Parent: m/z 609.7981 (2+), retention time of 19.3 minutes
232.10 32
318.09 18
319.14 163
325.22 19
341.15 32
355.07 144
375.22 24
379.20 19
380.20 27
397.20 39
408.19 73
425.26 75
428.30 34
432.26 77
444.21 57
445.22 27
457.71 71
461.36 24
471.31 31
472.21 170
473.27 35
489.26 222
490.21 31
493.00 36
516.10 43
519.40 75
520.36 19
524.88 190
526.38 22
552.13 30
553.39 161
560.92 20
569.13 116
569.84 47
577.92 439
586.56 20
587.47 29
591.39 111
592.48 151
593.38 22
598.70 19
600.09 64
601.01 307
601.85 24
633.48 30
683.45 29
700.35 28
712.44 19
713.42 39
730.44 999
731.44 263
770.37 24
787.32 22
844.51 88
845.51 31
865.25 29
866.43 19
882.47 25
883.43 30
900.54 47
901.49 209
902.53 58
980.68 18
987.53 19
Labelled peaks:
* 232.10 = y2
* 319.14 = y3
* 432.26 = y4
* 519.40 = y5
* 633.48 = y6
* 730.44 = y7
* 844.51 = y8
* 901.49 = y9
* 524.88 = y10²⁺
* 553.39 = y11²⁺
* 375.22 = b4
* 489.26 = b5
* 700.35 = b7
* 787.32 = b8
* 900.54 = b9
* 987.53 = b10
* 712.44 = y7-H2O
* 713.42 = y7-NH3
* 471.31 = b5-H2O
* 472.21 = b5-NH3
* 770.37 = b8-NH3
* 882.47 = b9-H2O
* 461.36 = a5
* 601.01 = p-H2O²⁺
* 473.27 = b5-NH3+i
* 490.21 = b5+i
* 520.36 = y5+i
* 731.44 = y7+i
* 845.51 = y8+i
* 902.53 = y9+i
Rank 1: LGM(ox)GNPNSLSGR [almost certain]
Chemical formula: C48H83N17O18S; Precursor mass error: -0.5 ppm; Matched intensity: 64%; Backbone bonds with an ion: 10 of 11; Measured neutral mass: 1217.582 Da

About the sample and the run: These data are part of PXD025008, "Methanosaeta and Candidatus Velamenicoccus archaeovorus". Metaproteomics of a methanogenic limonene-degrading enrichment culture containing Methanosaeta and the Omnitrophica (OP3) epibiont Candidatus Velamenicoccus archaeovorus, to study its predatory metabolism. Two replicate cultures were split by differential centrifugation into three cell fractions (10kS cells, 100S aggregates, 100S cells), each separated by SDS-PAGE into 10 gel slices. Sample conditions: run type: fraction series; organism: Methanosaeta and Candidatus Velamenicoccus archaeovorus (enrichment culture); material: cells; medium: methanogenic medium with limonene as carbon source; fraction: gel slice 10. The proteins had been digested by trypsin. Note that the data were acquired on LTQ Orbitrap Velos with CID fragmentation. MS2 resolution: low (0.5 m/z tolerance).